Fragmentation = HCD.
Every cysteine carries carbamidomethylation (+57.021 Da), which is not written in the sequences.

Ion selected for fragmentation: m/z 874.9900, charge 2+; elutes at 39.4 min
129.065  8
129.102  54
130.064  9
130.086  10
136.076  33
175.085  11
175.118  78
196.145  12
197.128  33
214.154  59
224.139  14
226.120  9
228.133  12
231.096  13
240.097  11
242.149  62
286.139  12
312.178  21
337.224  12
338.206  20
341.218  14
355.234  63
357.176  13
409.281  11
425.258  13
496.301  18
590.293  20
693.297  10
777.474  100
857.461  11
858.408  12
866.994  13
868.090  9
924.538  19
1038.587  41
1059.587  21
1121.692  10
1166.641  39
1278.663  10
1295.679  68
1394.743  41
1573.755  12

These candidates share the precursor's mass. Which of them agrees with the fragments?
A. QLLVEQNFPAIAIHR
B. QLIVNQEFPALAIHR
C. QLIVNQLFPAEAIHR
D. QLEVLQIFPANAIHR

A; QLLVEQNFPAIAIHR. b and y ions matched to peaks: 12 for A, 10 for B, 8 for C and 7 for D.

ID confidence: secure
Matched peaks: y1 at 175.118, a2 at 214.154, b2-H2O at 224.139, b2 at 242.149, y2 at 312.178, b3-H2O at 337.224, b3-NH3 at 338.206, b3 at 355.234, internal VEQ at 357.176, y3 at 425.258, y4 at 496.301, y7 at 777.474, y8 at 924.538, y9 at 1038.587, y10 at 1166.641, y11-NH3 at 1278.663, y11 at 1295.679, y12 at 1394.743